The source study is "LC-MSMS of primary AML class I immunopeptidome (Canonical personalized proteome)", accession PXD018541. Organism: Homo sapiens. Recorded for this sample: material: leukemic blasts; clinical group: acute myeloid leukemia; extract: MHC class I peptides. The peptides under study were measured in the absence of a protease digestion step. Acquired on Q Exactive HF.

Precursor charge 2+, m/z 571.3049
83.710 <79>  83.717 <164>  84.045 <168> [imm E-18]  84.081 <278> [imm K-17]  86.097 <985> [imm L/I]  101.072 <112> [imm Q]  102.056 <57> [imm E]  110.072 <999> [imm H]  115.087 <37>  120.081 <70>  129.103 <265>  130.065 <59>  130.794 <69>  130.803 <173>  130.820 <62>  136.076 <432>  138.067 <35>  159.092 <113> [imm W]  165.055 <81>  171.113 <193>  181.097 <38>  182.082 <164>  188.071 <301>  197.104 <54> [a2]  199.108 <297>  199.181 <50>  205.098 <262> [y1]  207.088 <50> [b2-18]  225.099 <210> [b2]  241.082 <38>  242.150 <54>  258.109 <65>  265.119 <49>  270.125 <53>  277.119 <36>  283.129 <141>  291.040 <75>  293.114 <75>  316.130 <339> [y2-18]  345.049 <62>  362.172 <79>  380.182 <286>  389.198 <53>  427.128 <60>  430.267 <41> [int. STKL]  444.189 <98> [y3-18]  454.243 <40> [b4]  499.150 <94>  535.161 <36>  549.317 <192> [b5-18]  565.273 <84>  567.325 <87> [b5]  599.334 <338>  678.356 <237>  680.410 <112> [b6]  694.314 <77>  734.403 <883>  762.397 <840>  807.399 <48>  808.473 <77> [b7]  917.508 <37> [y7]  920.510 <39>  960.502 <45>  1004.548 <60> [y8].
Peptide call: HSTKLIQEW
P(correct): 0.99
Formula: C52H80N14O15
Calculated monoisotopic mass: 1140.5928 Da
Bonds covered: 7 of 8
Protein: Bifunctional UDP-N-acetylglucosamine 2-epimerase/N-acetylmannosamine kinase (GNE, Q9Y223)
Position in protein: 487-495
Residues the ladder does not order: T3-K4